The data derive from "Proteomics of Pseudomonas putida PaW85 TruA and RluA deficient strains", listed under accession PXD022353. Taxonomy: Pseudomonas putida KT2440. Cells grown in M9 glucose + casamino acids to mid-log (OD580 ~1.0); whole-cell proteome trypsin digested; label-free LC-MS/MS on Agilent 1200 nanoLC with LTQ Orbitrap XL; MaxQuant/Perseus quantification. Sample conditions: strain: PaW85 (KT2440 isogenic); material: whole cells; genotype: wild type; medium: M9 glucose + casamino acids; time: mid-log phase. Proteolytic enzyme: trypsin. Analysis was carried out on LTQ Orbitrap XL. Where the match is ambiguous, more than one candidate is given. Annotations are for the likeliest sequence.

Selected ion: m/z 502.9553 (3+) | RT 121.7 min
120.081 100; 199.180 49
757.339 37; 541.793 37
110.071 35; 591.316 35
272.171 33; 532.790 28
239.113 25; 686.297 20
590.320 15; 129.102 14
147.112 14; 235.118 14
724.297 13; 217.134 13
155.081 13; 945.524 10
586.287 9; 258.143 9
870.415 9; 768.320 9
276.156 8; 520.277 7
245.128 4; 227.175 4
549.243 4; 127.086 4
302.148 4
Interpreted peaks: {"110.071": "imm H", "129.102": "y1-H2O", "147.112": "y1", "199.180": "a2", "227.175": "b2", "258.143": "y2-H2O", "276.156": "y2", "532.790": "y9-H2O++", "541.793": "y9++", "590.320": "y10++", "945.524": "y8"}
Assignment: LLTPHTLEVQVEK
Probability correct: 50%
Runners-up: LITPHTLEVQVEK [50%]
Leucine and isoleucine cannot be told apart here.
Neutral mass: 1505.844 Da